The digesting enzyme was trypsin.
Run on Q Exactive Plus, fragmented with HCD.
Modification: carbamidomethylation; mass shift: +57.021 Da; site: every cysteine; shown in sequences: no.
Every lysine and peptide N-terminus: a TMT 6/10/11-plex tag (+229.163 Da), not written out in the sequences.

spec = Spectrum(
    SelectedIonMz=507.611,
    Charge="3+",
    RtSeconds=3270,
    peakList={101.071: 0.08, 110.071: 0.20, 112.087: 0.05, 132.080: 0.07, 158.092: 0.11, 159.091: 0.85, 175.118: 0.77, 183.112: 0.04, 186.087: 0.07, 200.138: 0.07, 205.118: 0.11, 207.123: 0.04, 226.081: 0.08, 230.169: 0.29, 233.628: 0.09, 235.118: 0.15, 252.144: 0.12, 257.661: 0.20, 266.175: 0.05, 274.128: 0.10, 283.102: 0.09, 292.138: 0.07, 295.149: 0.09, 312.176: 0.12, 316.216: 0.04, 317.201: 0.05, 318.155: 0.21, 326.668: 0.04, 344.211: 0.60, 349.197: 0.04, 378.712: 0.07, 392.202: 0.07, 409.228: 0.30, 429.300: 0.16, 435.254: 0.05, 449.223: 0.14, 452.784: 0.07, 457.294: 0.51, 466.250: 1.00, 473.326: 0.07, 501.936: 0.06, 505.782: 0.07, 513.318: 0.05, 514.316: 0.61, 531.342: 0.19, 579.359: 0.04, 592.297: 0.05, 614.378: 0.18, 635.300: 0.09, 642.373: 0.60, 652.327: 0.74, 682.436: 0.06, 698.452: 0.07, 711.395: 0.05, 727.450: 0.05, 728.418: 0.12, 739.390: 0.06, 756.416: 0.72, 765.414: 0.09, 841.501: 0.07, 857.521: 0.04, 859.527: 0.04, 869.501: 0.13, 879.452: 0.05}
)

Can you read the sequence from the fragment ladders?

Precursor record: m/z 507.611 | charge 3+ | neutral mass 1519.811 Da.

y ladder (C-terminus first), start = water + proton (19.018):
y1 175.118: +156.100 = R
y2 312.176: +137.058 = H
y3 409.228: +97.052 = P
y4 466.250: +57.022 = G
y5 652.327: +186.077 = W
y6 765.414: +113.087 = L/I
y7 879.452: +114.038 = N
Intact peptide (MH+) less the final y ion: 641.37 = residues not identified by this step

The b-ion series, read from the N-terminus, with a start of 1.007 (one proton):
b1 344.211: +343.204 = N with the terminal +229.16
b2 457.294: +113.083 = L/I
b3 514.316: +57.022 = G
b4 642.373: +128.057 = Q
b5 756.416: +114.043 = N
b6 869.501: +113.085 = L/I

Calculated mass 1519.821 Da; matched peptide NLGQNLWGPHR. The masses do not tell L from I, so that choice is not read from the ladders.

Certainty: 0.99
Marked peaks: 466.250 = y4, 159.091 = Imm-W, 175.118 = y1, 652.327 = y5, 756.416 = b5, 514.316 = b3, 344.211 = b1, 642.373 = b4, 457.294 = b2, 409.228 = y3, 230.169 = intact tag, 318.155 = y5-17^2+, 110.071 = Imm-H, 614.378 = a4, 429.300 = a2, 235.118 = int PH, 449.223 = y4-17, 869.501 = b6, 728.418 = a5, 312.176 = y2, 158.092 = y1-17, 205.118 = y3^2+, 635.300 = y5-17, 295.149 = y2-17, 765.414 = y6, 233.628 = y4^2+, 101.071 = Imm-Q, 392.202 = y3-17, 841.501 = a6, 186.087 = int GQ, 292.138 = int GPH, 739.390 = b5-17, 501.936 = parent-17^3+, 879.452 = y7, 112.087 = Imm-R-17, 326.668 = y5^2+, 207.123 = int PH-28, 316.216 = a1